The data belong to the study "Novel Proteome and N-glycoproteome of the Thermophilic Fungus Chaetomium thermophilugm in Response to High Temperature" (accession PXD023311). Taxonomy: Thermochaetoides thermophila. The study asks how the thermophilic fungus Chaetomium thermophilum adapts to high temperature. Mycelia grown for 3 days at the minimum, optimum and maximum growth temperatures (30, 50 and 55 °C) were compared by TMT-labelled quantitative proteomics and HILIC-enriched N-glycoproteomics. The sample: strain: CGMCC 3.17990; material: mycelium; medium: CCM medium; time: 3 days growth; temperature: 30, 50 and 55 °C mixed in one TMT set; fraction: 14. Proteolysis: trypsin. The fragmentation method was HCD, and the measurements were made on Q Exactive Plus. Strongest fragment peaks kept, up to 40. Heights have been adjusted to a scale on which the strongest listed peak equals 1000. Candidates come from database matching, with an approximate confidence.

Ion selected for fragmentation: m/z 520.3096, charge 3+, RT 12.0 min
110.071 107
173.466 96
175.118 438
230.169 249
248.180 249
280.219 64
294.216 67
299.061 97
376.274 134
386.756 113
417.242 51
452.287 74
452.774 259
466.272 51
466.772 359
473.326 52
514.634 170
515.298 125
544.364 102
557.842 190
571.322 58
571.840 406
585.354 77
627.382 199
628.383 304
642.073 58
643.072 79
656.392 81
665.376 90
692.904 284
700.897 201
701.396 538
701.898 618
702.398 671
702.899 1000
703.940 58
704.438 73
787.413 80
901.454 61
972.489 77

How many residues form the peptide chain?
9 residues long.

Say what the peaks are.
175.12 (y1 +R); 417.24 (y3 +IE); 627.38 (y5 +PI); 787.41 (y6 +C(cam)); 901.45 (y7 +N); 972.49 (y8 +A); 294.22 (b1²⁺ +(tmt)-K(tmt)); 386.76 (b3²⁺ +AN); 466.77 (b4²⁺ +C(cam)); 515.30 (b5²⁺ +P); 571.84 (b6²⁺ +I); 628.38 (b7²⁺ +I); 692.90 (b8²⁺ +E); 514.63 (parent-NH3³⁺); 230.17 (intact tag)

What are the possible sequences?
(tmt)-K(tmt)ANC(cam)PIIER
Posterior probability: 99%

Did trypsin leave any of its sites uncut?
No cut occurred after K1, so the count is 1.

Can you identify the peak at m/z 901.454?
m/z 901.454 is due to y7, that is, the last 7 residues (NCPIIER), charge 1+.